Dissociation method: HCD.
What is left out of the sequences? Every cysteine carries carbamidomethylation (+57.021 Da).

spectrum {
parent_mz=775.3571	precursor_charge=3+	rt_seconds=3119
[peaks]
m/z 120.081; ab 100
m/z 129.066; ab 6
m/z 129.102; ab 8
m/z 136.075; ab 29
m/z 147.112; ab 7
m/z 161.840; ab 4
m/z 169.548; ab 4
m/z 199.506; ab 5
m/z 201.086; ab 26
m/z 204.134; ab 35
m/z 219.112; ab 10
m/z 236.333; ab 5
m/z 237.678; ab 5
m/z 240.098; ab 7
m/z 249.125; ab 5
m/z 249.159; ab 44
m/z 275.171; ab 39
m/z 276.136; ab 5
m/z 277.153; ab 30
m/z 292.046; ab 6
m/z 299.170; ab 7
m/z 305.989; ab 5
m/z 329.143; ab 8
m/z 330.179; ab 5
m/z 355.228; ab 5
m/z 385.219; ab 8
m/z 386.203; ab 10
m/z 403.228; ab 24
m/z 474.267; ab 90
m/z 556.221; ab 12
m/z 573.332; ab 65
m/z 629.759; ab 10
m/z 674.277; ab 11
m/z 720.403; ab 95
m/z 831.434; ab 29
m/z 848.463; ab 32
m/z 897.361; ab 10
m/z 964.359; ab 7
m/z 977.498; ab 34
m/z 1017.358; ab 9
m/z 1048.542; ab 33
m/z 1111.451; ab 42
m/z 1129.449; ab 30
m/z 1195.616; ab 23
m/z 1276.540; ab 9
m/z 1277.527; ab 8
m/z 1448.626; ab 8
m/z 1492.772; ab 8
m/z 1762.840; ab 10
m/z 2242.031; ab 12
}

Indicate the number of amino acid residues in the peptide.
Residues: 21.

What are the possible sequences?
{"YIAGTM[Oxidation]EDMTFAEQFVAQAGK": "95%", "YIAGTMEDM[Oxidation]TFAEQFVAQAGK": "5%"}

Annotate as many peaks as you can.
y1 = 147.11 | y2 = 204.13 | y3 = 275.17 | y4 = 403.23 | y5 = 474.27 | y6 = 573.33 | y7 = 720.40 | y8 = 848.46 | y9 = 977.50 | y10 = 1048.54 | y11 = 1195.62 | b2 = 277.15 | b8 = 897.36 | b10 = 1129.45 | y1-H2O = 129.10 | y4-H2O = 385.22 | y4-NH3 = 386.20 | y8-NH3 = 831.43 | b3-H2O = 330.18 | b10-H2O = 1111.45 | a2 = 249.16 | int. AG = 129.07 | int. AE = 201.09 | int. FA = 219.11 | int. TF = 249.13 | int. QF = 276.14 | int. VAQ = 299.17 | int. AEQ = 329.14 | F immonium = 120.08 | Y immonium = 136.08

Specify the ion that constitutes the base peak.
m/z: 120.081 | Ion: F immonium | Description: the immonium ion of phenylalanine

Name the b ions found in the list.
b2, b8 and b10.